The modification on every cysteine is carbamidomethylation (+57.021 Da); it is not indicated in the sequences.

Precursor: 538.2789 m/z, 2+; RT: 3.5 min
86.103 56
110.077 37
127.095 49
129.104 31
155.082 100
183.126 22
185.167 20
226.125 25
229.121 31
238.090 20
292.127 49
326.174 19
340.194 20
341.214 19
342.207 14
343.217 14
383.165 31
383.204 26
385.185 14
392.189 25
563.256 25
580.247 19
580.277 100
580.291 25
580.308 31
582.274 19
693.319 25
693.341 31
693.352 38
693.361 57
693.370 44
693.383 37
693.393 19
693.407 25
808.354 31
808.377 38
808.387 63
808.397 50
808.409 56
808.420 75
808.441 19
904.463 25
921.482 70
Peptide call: GPLDIYQNR 0.99
Chemical formula: C47H74N14O15; Calculated monoisotopic mass: 1074.5458 Da; Share of listed intensity explained: 24%; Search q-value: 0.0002; Precursor neutral mass: 1074.543 Da; Residues the ladder does not order: G1-P2, I5-R9
Ion assignments: b2 = 155.08 | int PLD = 326.17 | int LDI = 342.21 | int DIY = 392.19 | y4-NH3 = 563.26 | y5 = 693.37 | y6 = 808.40 | y7-NH3 = 904.46 | y7 = 921.48

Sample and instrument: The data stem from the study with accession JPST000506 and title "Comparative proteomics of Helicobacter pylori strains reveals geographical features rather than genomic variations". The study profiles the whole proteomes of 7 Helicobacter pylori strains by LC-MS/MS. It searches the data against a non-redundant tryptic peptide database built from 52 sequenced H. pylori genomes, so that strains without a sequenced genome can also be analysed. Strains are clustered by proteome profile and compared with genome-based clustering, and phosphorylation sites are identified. The sample: organism: Helicobacter pylori. The proteins were cleaved with trypsin.